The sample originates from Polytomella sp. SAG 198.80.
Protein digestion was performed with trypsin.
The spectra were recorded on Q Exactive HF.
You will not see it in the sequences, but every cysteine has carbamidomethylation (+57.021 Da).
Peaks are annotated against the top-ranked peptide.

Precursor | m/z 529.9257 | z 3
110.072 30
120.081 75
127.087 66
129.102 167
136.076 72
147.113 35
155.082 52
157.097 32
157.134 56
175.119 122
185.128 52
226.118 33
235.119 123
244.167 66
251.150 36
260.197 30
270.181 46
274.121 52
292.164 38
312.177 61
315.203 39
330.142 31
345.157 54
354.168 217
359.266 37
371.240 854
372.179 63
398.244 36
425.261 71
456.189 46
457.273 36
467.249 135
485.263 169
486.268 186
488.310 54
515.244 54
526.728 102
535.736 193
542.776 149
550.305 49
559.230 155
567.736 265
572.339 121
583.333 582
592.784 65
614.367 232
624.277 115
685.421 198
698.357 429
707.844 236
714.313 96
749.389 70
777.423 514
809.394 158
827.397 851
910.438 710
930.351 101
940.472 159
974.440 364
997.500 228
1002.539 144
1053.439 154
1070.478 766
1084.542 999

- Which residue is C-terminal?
  R, arginine.

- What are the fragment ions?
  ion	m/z
y1 +R	175.119
y2 +H	312.177
y3 +L	425.261
y5 +GT	583.333
y5^2	292.164
y6 +D	698.357
y7 +E	827.397
y8 +M(ox)	974.440
y9^2 +C	567.736
y10^2 +L	624.277
b2 +GV	157.097
b3 +I	270.181
y7-H2O	809.394
y8-CH4SO	910.438
y9-CH4SO^2	535.736
y9-NH3^2	559.230
a2	129.102
int. ALC	345.157
H immonium	110.072

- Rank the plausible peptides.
    GVIALCM(ox)EDGTLHR | 0.99